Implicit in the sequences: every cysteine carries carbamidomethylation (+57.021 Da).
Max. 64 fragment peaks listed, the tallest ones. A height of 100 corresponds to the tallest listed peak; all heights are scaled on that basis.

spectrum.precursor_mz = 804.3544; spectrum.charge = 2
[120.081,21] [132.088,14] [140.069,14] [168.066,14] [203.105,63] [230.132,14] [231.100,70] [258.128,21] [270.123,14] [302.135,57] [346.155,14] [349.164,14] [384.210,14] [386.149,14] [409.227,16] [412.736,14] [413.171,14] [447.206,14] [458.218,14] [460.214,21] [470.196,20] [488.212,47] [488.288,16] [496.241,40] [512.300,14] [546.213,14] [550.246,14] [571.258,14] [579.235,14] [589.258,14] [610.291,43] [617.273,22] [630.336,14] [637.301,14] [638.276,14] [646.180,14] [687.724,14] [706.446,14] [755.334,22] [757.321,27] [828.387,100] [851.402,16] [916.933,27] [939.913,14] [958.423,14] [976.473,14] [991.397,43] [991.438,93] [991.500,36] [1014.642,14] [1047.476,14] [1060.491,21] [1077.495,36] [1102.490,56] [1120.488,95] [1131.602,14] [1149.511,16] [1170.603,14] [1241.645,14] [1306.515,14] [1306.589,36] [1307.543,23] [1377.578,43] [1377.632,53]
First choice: TEAWEYAFNFDSK
Probability correct: 99%
Elemental formula: C75H98N16O24
Calculated mass: 1606.6940 Da
Intensity explained: 47%
Backbone bonds with an ion: 7 of 12
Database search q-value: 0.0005
Order not fixed by the main ion series: T1-E2, A7-F8, F10-K13
Peak identities: {"immonium F": 120.081, "a2": 203.105, "b2": 231.100, "b3": 302.135, "b4-H2O": 470.196, "b4": 488.212, "y4": 496.241, "y5": 610.291, "y7": 828.387, "y8": 991.438, "y9-H2O": 1102.490, "y9": 1120.488, "y10": 1306.589, "y11": 1377.632}

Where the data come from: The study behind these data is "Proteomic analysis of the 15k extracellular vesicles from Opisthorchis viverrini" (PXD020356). The analysed material came from Opisthorchis viverrini. Experimental condition: material: extracellular vesicles pelleting at 15,000 g (microvesicles); extract: EV cargo (luminal) proteins. The proteins had been digested by trypsin. Run on TripleTOF 6600.